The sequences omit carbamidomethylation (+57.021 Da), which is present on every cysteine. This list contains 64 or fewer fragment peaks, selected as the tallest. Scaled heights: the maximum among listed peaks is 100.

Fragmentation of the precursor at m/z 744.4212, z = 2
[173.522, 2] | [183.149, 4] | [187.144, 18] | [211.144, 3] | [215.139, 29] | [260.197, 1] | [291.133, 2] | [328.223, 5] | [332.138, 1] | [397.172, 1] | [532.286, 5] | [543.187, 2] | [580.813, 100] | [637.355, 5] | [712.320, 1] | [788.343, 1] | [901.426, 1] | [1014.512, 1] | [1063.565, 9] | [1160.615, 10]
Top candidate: TILPPSDVYELLK
P(correct): 0.90
Mods: none; Chemical formula: C70H114N14O21; Intensity explained: 94%; Bonds covered: 4 of 12; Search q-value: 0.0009; Stretches of unproven order: T1-I2, P5-L11, L12-K13
Peak assignments: y10 2+ at 580.81 | b2 at 215.14 | a2 at 187.14 | y10 at 1160.62 | y9 at 1063.57 | y11 2+ at 637.36 | y9 2+ at 532.29 | b3 at 328.22 | int(LP-CO) at 183.15 | int(LP) at 211.14 | int(PPSD) at 397.17 | y2 at 260.20

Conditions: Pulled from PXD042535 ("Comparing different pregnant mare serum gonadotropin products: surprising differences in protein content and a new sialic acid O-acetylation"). Taxon: Equus caballus. Digestion of the proteins employed trypsin. Acquisition instrument: Q Exactive.